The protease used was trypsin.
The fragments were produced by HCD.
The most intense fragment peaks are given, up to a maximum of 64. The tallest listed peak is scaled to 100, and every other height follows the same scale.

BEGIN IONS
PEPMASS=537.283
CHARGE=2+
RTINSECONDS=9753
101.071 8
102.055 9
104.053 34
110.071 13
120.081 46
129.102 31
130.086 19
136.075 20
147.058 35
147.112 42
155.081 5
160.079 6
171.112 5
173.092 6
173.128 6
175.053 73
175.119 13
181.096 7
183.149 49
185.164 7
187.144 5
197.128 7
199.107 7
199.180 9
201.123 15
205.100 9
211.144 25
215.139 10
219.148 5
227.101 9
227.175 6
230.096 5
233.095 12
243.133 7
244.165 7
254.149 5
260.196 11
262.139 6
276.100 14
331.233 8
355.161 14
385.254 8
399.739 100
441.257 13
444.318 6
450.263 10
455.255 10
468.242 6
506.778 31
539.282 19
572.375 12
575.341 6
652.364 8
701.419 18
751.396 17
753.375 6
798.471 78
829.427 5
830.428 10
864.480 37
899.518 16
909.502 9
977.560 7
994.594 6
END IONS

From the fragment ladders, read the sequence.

Precursor: m/z 537.283; charge: 2+; neutral mass: 1072.551 Da.

Beginning at water plus a proton (19.018), read the y ions from the C-terminus:
y1 147.112: +128.094 = K
y2 260.196: +113.084 = L/I
y3 331.233: +71.037 = A
y4 444.318: +113.085 = L/I
y5 572.375: +128.057 = Q
y6 701.419: +129.044 = E
y7 798.471: +97.052 = P
y8 899.518: +101.047 = T
MH+ - last y ion: 174.04 = residues left unassigned

b series, N-terminal residue first, counted from a proton (1.007):
b 175.053: +174.046 = perhaps S + S
b 276.100: +101.047 = T

These singly charged ions give only part of the sequence: [gap 174.046]TPEQLALK. Each L may be isoleucine.

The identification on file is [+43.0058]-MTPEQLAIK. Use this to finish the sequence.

- [+43.0058]-M: calculated 174.046, observed 174.046
The whole peptide comes to 1072.559 Da, against 1072.551 measured.

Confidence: confident, 99%
Assigned peaks: Q immonium = 101.071 | E immonium = 102.055 | M immonium = 104.053 | y1-H2O = 129.102 | y1-NH3 = 130.086 | a1 = 147.058 | y1 = 147.112 | internal-TP-CO = 171.112 | b1 = 175.053 | internal-TP-H2O = 181.096 | internal-TP = 199.107 | internal-PE = 227.101 | y2 = 260.196 | b2 = 276.100 | y3 = 331.233 | internal-PEQ = 355.161 | y7 2+ = 399.739 | y8-H2O 2+ = 441.257 | y4 = 444.318 | y8 2+ = 450.263 | internal-PEQL = 468.242 | internal-PEQLA = 539.282 | y5 = 572.375 | internal-PEQLAI = 652.364 | y6 = 701.419 | y7 = 798.471 | y8 = 899.518